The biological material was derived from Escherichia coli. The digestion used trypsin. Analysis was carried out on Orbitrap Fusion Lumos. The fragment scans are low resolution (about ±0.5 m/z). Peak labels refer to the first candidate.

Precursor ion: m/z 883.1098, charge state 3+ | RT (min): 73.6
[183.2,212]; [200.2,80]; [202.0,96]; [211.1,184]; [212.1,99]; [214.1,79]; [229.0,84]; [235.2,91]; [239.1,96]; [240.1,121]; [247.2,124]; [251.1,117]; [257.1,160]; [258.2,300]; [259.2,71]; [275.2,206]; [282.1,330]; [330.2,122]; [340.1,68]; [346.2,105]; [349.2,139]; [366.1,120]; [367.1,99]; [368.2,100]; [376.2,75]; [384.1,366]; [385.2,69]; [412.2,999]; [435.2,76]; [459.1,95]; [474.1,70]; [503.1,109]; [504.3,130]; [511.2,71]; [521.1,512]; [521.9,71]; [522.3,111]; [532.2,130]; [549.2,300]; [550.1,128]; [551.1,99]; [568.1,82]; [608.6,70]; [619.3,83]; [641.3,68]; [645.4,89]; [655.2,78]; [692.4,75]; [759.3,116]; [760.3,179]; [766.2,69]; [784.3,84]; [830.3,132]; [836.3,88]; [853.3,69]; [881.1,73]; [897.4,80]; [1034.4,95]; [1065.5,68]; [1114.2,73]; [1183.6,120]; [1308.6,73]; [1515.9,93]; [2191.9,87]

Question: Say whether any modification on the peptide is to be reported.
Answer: Yes, the peptide carries cyclisation to pyroglutamate on the N-terminus.

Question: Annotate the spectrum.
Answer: 346.2 y_3+ | 836.3 y_7+ | 1065.5 y_9+ | 784.3 y_13++ | 853.3 y_14++ | 412.2 b_3+ | 549.2 b_4+ | 759.3 b_6+ | 830.3 b_7+ | 1308.6 b_11+ | 655.2 b_11++ | 897.4 b_15-H2O++ | 247.2 a_2+ | 384.1 a_3+ | 521.1 a_4+ | 257.1 b_2-H2O+ or y_2-H2O+ | 258.2 y_2-NH3+ or b_2-NH3+ | 275.2 y_2+ or b_4++ | 550.1 b_4+ M+1

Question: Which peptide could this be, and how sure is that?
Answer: {"[-17.0265]-QYHHPLAIHLDHHTKFDDIAQK": "firm"}

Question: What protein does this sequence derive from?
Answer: D-tagatose-1,6-bisphosphate aldolase subunit GatY (gatY, P0C8J6), residues 72 to 93.

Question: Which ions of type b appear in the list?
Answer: b3, b4, b6, b7 and b11.

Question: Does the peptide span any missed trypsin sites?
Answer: 1, namely after K15.

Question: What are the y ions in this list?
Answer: y3, y7, y9, y13 and y14.